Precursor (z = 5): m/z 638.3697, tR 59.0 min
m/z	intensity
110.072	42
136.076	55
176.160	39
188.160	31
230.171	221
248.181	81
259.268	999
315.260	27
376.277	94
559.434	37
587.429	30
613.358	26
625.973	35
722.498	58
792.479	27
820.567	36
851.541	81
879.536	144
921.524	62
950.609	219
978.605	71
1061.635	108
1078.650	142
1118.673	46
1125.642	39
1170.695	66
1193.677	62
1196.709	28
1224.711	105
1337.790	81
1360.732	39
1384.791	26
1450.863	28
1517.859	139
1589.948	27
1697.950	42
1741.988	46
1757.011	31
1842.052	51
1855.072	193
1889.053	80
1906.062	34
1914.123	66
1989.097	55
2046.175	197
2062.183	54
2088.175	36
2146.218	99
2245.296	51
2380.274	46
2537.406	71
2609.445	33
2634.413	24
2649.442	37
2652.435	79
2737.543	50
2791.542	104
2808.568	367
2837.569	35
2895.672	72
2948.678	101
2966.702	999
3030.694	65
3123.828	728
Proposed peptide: [+229.1629]-K[+229.1629]YEVM[+15.9949]YIIRPNIDEESK[+229.1629]K[+229.1629]
Match confidence: confident
PTMs: a TMT 6/10/11-plex tag on the N-terminus, a TMT 6/10/11-plex tag on K1, oxidation on M5, a TMT 6/10/11-plex tag on K17 and a TMT 6/10/11-plex tag on K18; Elemental formula: C133[13C]16H243N29[15N]4O40S; Monoisotopic mass: 3186.8134 Da; Precursor error: -0.4 ppm; Matched intensity: 30%; Cleavages seen: 9 of 17; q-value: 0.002; Protein match: Small ribosomal subunit protein bS6 (rpsF, P21468); Taxon: Bacillus subtilis; Measured neutral mass: 3186.812 Da
Assigned peaks: imm. Y (136.076); tag ion (230.171); y1 (376.277); a1 (559.434); b1 (587.429); a2 (722.498); y3 (820.567); a3 (851.541); b3 (879.536); a4 (950.609); b4 (978.605); y5-17 (1061.635); y5 (1078.650); b5 (1125.642); y6 (1193.677); b6-64 (1224.711); b7-64 (1337.790); b8-64 (1450.863); y9 (1517.859); y13-17 (2046.175); y14-64 (2146.218); y15-64 (2245.296); y17-64 (2537.406)

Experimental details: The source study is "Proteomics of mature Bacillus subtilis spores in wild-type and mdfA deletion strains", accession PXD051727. The sample derives from Bacillus subtilis PY79. Experimental condition: strain: PY79; material: mature spores; extract: high pH reversed-phase peptide fraction; fraction: 5. Enzyme: trypsin. MS instrument: Orbitrap Fusion.